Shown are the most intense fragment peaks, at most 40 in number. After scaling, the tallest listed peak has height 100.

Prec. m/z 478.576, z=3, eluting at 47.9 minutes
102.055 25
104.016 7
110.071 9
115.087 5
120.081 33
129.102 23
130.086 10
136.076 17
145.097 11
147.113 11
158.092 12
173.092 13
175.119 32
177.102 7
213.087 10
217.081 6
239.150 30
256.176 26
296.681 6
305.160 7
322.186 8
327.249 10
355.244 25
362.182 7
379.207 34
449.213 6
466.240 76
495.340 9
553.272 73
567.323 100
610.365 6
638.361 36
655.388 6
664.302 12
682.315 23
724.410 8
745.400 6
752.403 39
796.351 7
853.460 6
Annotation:
175.119	y1
322.186	y2
379.207	y3
466.240	y4
553.272	y5
682.315	y6
796.351	y7
256.176	b2
355.244	b3
567.323	b5
638.361	b6
752.403	b7
158.092	y1-NH3
305.160	y2-NH3
362.182	y3-NH3
449.213	y4-NH3
664.302	y6-H2O
239.150	b2-NH3
120.081	b2-NH3++
327.249	a3
610.365	a6
724.410	a7
213.087	int(PD)
217.081	int(ES)
102.055	imm. E
Peptide candidates:
1. VRVPDANESSGFR (prob. 99%)
Elemental formula: C60H96N20O21

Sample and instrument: Biological source: Mytilus edulis. Conditions of this sample: material: digestive gland mitochondria; extract: phosphoprotein enrichment; treatment: hypoxia-reoxygenation (10 min anoxia, 15 min reoxygenation). The enzyme used for digestion was trypsin. Instrument for these spectra: Q Exactive.